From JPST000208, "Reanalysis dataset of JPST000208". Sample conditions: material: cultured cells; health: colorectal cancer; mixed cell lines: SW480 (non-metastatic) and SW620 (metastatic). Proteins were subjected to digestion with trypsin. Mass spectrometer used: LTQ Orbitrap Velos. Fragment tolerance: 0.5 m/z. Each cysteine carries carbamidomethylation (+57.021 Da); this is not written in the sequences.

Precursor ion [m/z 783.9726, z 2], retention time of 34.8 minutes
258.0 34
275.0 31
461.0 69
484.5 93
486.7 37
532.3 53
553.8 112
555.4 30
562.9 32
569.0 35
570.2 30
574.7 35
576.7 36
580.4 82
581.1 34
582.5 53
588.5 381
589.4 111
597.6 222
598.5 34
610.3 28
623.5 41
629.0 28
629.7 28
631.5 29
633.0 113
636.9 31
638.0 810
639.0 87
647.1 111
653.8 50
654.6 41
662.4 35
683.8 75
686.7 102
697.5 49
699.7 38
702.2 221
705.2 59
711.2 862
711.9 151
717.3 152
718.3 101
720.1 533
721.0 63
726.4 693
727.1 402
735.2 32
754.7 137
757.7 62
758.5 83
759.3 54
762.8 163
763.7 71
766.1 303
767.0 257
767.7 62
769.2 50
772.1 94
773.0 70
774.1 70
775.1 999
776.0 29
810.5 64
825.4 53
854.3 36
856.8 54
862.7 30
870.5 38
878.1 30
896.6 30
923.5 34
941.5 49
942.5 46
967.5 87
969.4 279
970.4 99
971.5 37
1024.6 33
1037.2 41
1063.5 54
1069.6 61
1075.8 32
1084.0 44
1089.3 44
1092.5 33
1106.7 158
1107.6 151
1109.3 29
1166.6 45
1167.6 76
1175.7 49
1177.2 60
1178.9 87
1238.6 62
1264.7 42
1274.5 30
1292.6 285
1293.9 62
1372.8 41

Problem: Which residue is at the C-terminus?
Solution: K (lysine).

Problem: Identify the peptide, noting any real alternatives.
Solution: {"DRLLASTLVHSVKK": 0.99}

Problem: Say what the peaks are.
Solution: precursor-H2O²⁺ (775.1); b13²⁺ (711.2); b6-H2O or b12-H2O²⁺ (638.0); y13²⁺ (726.4); b12 (1292.6); b9 (969.4); b10 (1106.7); y13-H2O²⁺ (717.3); b10²⁺ (553.8); b12²⁺ (647.1); b9 13C (970.4); y5-H2O (580.4); y10 (1069.6); b11-H2O (1175.7); y6 (697.5); b8 (870.5); y2-NH3 (258.0); y2 (275.0); b12-H2O (1274.5)

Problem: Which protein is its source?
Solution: Bcl-2-associated transcription factor 1 (BCLAF1, Q9NYF8), residues 568 to 581.

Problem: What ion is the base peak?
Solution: The ion observed at m/z 775.1 is precursor-H2O²⁺. It represents the whole peptide after loss of water.